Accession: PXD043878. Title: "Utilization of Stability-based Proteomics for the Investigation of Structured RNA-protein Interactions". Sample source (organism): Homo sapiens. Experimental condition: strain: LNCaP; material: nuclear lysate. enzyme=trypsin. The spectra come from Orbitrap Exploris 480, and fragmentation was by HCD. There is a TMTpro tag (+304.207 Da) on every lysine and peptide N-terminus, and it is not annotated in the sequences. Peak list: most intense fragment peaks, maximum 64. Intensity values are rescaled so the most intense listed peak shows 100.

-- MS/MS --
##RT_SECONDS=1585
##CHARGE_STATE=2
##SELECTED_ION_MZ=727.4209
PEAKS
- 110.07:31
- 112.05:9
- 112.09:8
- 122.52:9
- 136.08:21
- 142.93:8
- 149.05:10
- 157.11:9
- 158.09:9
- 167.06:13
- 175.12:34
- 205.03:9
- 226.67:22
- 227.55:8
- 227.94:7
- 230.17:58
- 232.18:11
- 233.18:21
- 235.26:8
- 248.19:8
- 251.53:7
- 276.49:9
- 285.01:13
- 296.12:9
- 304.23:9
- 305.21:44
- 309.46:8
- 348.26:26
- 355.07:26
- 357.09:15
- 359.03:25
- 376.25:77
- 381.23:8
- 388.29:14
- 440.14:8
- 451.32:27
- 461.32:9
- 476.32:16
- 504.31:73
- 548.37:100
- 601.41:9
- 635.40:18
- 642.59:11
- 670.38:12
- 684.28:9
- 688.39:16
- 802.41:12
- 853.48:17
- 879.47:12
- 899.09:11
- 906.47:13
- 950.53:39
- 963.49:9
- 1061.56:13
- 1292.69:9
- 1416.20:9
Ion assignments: {"intact tag": 305.21, "a1": 348.26, "b1": 376.25, "y1": 451.32, "a2": 476.32, "b2": 504.31, "y2": 548.37, "y3": 635.40, "b4-H2O": 670.38, "b4": 688.39, "b5-NH3": 802.41, "y5": 853.48, "b6": 906.47, "y6": 950.53, "y7-NH3": 1061.56}
Peptide call: AQPSMSPK
Confidence: confident
Formula: C51[13C]14H110N12[15N]4O18S
Theoretical neutral mass: 1452.8256 Da
Precursor mass error: +1.1 ppm
Backbone bonds with an ion: 7 of 7
Protein: Cytoplasmic 60S subunit biogenesis factor ZNF622 (ZNF622, Q969S3)
Taxon: Homo sapiens
Order not fixed by the main ion series: none